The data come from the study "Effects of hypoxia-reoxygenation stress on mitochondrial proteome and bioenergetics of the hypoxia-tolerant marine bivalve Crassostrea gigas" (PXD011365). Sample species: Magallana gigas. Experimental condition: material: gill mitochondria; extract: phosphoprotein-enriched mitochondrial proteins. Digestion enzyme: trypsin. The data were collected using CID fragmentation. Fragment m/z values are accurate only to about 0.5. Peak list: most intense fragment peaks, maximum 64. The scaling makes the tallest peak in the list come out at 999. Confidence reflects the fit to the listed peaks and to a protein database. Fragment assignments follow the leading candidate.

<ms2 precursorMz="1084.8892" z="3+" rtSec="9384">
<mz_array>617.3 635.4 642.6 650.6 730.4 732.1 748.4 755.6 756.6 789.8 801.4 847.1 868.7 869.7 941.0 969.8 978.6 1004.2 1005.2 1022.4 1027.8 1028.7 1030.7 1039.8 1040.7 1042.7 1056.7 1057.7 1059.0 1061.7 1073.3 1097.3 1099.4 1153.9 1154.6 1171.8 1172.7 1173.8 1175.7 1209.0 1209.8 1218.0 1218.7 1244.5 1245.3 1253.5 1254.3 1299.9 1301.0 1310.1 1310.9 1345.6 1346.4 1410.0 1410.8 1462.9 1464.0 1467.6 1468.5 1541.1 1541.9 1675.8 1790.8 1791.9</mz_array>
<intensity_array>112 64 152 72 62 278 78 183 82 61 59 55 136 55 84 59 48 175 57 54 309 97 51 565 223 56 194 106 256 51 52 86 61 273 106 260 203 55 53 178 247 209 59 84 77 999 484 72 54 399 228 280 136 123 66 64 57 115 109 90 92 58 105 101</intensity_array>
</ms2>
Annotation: 642.6 = y(5) | 755.6 = y(6) +I | 868.7 = y(7) +L | 969.8 = y(8) +T | 1056.7 = y(9) +S | 1171.8 = y(10) +D | 1299.9 = y(11) +K | 1462.9 = y(12) +Y | 847.1 = y(14)^2 +DD | 1004.2 = y(17)^2 +GKE | 1039.8 = y(18)^2 +A | 1097.3 = y(19)^2 +D | 1153.9 = y(20)^2 +L | 1218.0 = y(21)^2 +Q | 1253.5 = y(22)^2 +A | 1310.1 = y(23)^2 +I | 1345.6 = y(24)^2 +A | 1410.0 = y(25)^2 +E | 1467.6 = y(26)^2 +D | 978.6 = y(26)^3 | 1541.1 = y(27)^2 +F | 1027.8 = y(27)^3 | 635.4 = b(6) | 748.4 = b(7) +I | 1175.7 = b(11) | 1675.8 = b(16) | 1790.8 = b(17) +D | 1030.7 = y(18)-H2O^2 | 617.3 = b(6)-H2O | 730.4 = b(7)-H2O | 801.4 = b(8)-H2O | 1042.7 = b(10)-H2O | 1218.7 = a(12) | 732.1 = y(12)^2 or y(19)^3 | 756.6 = y(6) iso1 | 869.7 = y(7) iso1 | 1057.7 = y(9) iso1 | 1172.7 = y(10) iso1 | 1301.0 = y(11) iso1 | 1464.0 = y(12) iso1 | 1791.9 = b(17) iso1
Leading candidate: TAFDEAIAQLDAGKEDDYKDSTLILQLLR
Assignment confidence: 0.99
PTMs: none
Formula: C143H230N36O50
Explained intensity: 69%
Cleavages seen: 21 of 28
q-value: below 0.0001
Measured neutral mass: 3251.646 Da
Residues the ladder does not order: T1-A2, G13-E15, L25-R29